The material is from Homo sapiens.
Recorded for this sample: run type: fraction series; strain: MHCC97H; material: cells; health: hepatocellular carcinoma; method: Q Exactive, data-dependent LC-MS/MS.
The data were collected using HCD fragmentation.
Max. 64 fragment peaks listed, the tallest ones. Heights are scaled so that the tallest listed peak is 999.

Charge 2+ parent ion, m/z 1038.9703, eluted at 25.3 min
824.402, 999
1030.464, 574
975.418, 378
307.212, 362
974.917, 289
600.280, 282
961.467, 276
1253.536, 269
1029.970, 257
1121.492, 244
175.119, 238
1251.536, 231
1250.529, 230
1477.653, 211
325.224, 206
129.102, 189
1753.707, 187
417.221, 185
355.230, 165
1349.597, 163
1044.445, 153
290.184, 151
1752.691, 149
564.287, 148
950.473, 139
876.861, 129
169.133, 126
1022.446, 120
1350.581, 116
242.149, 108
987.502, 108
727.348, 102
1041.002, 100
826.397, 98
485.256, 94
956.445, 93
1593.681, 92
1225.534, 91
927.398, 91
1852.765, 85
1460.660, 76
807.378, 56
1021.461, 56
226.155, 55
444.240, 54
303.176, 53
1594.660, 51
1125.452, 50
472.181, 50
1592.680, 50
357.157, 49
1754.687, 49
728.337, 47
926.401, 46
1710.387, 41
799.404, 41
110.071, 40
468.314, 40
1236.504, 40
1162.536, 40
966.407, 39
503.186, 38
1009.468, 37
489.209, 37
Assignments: 175.119 -> y1+; 303.176 -> y2+; 417.221 -> y3+; 564.287 -> y4+; 727.348 -> y5+; 824.402 -> y6+; 961.467 -> y7+; 1121.492 -> y8+; 1250.529 -> y9+; 1349.597 -> y10+; 1477.653 -> y11+; 1592.680 -> y12+; 1752.691 -> y13+; 876.861 -> y13++; 926.401 -> y14++; 974.917 -> y15++; 226.155 -> b2+; 325.224 -> b3+; 485.256 -> b4+; 600.280 -> b5+; 728.337 -> b6+; 956.445 -> b8+; 1253.536 -> b10+; 1350.581 -> b11+; 807.378 -> y6-NH3+; 966.407 -> y15-NH3++; 307.212 -> b3-H2O+; 1236.504 -> b10-NH3+; 1225.534 -> a10+; 1029.970 -> prec-H2O++; 1030.464 -> prec-NH3++; 357.157 -> internal-PVC(cam); 472.181 -> internal-PVC(cam)N(deam); 110.071 -> Imm-H; 975.418 -> y15++ 13C; 1251.536 -> y9+ 13C; 1593.681 -> y12+ 13C; 1753.707 -> y13+ 13C
Proposed peptides: {"KPVC(cam)N(deam)QVEC(cam)HPYFNQR": 0.99}
Calculated mass: 2075.9306 Da
Mass error: -2.2 ppm
Intensity explained: 76%
Measured neutral mass: 2075.926 Da
Order not fixed by the main ion series: none